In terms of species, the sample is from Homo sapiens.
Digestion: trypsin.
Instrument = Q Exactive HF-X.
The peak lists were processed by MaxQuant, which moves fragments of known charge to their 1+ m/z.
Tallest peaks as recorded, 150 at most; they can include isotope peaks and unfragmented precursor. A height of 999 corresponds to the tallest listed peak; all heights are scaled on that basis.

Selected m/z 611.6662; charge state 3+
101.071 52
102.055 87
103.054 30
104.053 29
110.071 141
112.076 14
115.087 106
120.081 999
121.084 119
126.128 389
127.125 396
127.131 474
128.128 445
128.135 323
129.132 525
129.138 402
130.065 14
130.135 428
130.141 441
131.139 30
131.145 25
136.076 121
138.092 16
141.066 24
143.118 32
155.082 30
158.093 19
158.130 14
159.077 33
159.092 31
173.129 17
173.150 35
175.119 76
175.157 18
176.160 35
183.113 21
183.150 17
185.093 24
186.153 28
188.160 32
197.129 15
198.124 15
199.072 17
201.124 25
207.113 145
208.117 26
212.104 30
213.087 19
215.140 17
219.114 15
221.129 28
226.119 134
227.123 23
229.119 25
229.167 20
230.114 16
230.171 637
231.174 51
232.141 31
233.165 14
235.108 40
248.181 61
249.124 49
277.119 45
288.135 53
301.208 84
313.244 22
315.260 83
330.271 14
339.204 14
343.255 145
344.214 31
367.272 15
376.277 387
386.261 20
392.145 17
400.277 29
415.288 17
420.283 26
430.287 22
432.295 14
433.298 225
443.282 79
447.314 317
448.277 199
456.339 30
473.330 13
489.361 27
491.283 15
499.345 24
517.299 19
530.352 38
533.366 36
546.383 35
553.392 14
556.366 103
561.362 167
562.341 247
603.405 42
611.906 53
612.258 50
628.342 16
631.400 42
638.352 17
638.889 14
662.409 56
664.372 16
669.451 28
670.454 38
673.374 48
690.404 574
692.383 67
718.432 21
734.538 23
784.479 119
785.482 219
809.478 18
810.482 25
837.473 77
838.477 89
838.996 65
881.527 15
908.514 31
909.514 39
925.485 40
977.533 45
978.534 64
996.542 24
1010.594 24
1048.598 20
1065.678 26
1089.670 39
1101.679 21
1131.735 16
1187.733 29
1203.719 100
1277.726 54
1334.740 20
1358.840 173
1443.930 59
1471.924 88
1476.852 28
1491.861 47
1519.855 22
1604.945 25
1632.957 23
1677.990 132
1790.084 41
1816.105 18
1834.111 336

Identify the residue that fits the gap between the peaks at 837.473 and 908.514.
The gap comes to 71.041. The residue that fits is alanine (A), residue mass 71.037.

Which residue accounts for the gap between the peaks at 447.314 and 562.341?
gap=115.027; residue=aspartate (D); residue mass=115.027

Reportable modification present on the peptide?
Yes, the peptide bears a TMT 6/10/11-plex tag on the N-terminus and a TMT 6/10/11-plex tag on K12.

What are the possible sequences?
(+229.16)-AFIEFASFEDAK(+229.16) (near certain, 99%)

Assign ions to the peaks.
Imm-F 120.081; whole tag 230.171; b(4) 690.404; tag reporter 129.132; tag reporter 127.131; tag reporter 128.128; tag reporter 130.141; tag reporter 130.135; tag reporter 129.138; tag reporter 127.125; tag reporter 126.128; y(1) 376.277; tag reporter 128.135; y(2) 447.314; y(3) 562.341; b(2) 448.277; b(3) 561.362; Imm-F 13C 121.084; Imm-E 102.055; b(1) 301.208; b(5) 837.473; a(4) 662.409; whole tag 13C 231.174; y(4)-H2O 673.374; b(7)-H2O 977.533; y(6) 925.485; a(3) 533.366; b(6) 908.514; tag reporter 131.139; a(2) 420.283; tag reporter 131.145; y(2)-NH3 430.287; a(5) 809.478; internal FED 392.145

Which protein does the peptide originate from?
Nucleolin (NCL, P19338), residues 526 to 537.

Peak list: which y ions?
y1, y2, y3 and y6.

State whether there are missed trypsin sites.
No.

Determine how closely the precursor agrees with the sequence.
Using the theoretical m/z of 611.6660, one obtains an error of +0.3 ppm.